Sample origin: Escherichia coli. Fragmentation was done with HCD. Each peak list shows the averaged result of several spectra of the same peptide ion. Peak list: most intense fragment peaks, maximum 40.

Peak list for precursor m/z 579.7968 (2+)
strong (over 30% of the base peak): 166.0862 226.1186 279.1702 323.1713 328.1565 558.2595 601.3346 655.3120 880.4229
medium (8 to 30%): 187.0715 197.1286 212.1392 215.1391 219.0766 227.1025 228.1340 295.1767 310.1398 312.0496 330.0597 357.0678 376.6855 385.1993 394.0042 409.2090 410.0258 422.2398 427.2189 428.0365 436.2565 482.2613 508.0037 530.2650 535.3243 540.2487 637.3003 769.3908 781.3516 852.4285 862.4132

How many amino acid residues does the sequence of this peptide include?
10 residues in total.

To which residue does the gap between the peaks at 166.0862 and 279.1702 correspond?
The gap comes to 113.0840. The residue that fits is leucine or isoleucine (L/I), residue mass 113.0841.

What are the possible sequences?
VPETMPPQLF - 99%

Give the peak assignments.
y(1)	166.09
b(2)	197.13
int(PQ)	226.12
int(PE)	227.10
y(2)	279.17
int(PPQ)	323.17
b(4)-18	409.21
b(4)	427.22
int(PPQL)	436.26
a(5)	530.27
b(5)-18	540.25
b(5)	558.26
y(5)	601.33
b(6)-18	637.30
b(6)	655.31
a(8)	852.43
b(8)-18	862.41
b(8)	880.42

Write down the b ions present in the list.
b2, b4, b5, b6 and b8.

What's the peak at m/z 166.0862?
The ion y(1) gives the peak at m/z 166.0862; it corresponds to the last residue (F), charge 1+.